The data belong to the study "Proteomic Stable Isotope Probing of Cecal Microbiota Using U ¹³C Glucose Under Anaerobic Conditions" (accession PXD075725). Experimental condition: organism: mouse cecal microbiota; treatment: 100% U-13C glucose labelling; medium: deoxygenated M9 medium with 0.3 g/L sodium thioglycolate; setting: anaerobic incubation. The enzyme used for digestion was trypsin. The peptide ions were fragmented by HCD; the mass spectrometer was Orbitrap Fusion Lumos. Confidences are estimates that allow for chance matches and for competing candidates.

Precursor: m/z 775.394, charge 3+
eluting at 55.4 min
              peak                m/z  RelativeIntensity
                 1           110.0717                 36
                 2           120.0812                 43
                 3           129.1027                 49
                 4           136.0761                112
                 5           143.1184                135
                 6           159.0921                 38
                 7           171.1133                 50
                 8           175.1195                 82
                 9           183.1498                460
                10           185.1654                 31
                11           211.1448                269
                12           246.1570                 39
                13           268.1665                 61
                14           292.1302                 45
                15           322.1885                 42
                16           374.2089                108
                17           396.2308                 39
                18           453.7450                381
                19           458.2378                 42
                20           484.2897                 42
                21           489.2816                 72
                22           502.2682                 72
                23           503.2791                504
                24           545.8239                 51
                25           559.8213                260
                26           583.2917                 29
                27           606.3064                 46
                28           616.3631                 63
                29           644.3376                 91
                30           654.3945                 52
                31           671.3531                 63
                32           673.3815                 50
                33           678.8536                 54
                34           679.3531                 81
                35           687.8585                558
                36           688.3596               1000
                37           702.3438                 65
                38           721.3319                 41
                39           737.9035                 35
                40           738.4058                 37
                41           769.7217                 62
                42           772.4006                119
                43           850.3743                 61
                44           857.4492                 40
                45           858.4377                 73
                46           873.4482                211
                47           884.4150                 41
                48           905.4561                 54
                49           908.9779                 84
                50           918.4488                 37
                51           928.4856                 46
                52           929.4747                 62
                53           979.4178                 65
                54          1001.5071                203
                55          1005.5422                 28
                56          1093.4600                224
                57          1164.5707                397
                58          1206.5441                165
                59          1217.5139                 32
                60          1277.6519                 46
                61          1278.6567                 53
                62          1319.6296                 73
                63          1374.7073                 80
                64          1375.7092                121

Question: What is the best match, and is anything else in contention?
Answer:
1. RLVDVAHDVIINEEDC(cam)GTLR | 99%

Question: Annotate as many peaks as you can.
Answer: 110.0717: imm H; 175.1195: y1; 396.2308: b7^2; 453.7450: b8^2; 484.2897: b4; 503.2791: b9^2; 559.8213: b10^2; 606.3064: y5; 616.3631: b11^2; 654.3945: b6; 673.3815: b12^2; 721.3319: y6; 737.9035: b13^2; 738.4058: b13^2+i; 769.7217: precursor-NH3^3; 850.3743: y7; 979.4178: y8; 1005.5422: b9; 1093.4600: y9; 1206.5441: y10; 1319.6296: y11

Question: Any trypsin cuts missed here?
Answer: Missed after R1; count 1.

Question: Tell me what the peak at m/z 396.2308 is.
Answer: The annotation at m/z 396.2308 is b7^2, which stands for the first 7 residues (RLVDVAH), charge 2+.